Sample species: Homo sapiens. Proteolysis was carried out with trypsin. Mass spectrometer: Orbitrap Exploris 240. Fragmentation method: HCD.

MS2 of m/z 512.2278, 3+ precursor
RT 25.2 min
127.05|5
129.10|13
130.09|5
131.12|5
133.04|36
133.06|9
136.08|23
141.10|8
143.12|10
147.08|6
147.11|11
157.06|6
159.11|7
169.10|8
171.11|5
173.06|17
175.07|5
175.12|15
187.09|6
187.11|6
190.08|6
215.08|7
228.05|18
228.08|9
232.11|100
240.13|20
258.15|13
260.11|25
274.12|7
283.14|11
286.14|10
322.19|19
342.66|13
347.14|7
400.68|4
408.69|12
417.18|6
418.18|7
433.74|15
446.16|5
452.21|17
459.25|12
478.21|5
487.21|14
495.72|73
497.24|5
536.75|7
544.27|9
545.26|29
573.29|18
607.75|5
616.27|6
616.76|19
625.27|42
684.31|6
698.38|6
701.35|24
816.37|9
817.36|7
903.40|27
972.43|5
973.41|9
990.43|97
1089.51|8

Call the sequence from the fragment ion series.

Since the precursor at m/z 512.2278 has charge 3+, its neutral mass is 1533.662 Da.

Series: y; read from: C-terminus; start: water plus a proton (19.018):
y1 175.12: +156.10 = R
y2 322.19: +147.07 = F
y3 459.25: +137.06 = H
y4 573.29: +114.04 = N
y5 701.35: +128.06 = Q
y6 816.37: +115.02 = D
y7 903.40: +87.03 = S
y8 990.43: +87.03 = S
y9 1089.51: +99.08 = V
What remains between the final y ion and the whole peptide (MH+)? 445.16 = residues left unassigned

Starting from a proton (1.007), the b series reads from the N-terminus:
b2 173.06: +172.05 = a gap that fits D + G (order open)
b3 286.14: +113.08 = L/I

The complement of y 1089.51 lies 160.03 from b 286.14: C(+57.02)

These singly charged ions give only part of the sequence: (172.05 Da)LC(cam)VSSDQNHFR. Leu and Ile weigh the same, so both are written L.

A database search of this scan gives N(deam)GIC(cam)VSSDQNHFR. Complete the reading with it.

172.05 Da is N(deam)G, whose residues add up to 172.048.
The whole peptide comes to 1533.663 Da, against 1533.662 measured.

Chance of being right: 98%
Peak labels: 133.04 C(cam) immonium, 143.12 internal GI-CO, 147.08 internal SS-CO, 157.06 internal SS-H2O, 159.11 internal VS-CO, 169.10 internal VS-H2O, 171.11 internal GI, 173.06 b2, 175.07 internal SS, 175.12 y1, 187.11 internal VS, 232.11 internal C(cam)V-CO, 258.15 a3, 260.11 internal C(cam)V, 274.12 internal IC(cam), 286.14 b3, 322.19 y2, 342.66 y5-NH3^2+, 347.14 internal C(cam)VS, 408.69 y6^2+, 417.18 y10^3+, 452.21 y7^2+, 459.25 y3, 487.21 y8-NH3^2+, 495.72 y8^2+, 536.75 y9-NH3^2+, 545.26 y9^2+, 573.29 y4, 616.27 y10-H2O^2+, 616.76 y10-NH3^2+, 625.27 y10^2+, 684.31 y5-NH3, 701.35 y5, 816.37 y6, 903.40 y7, 972.43 y8-H2O, 973.41 y8-NH3, 990.43 y8, 1089.51 y9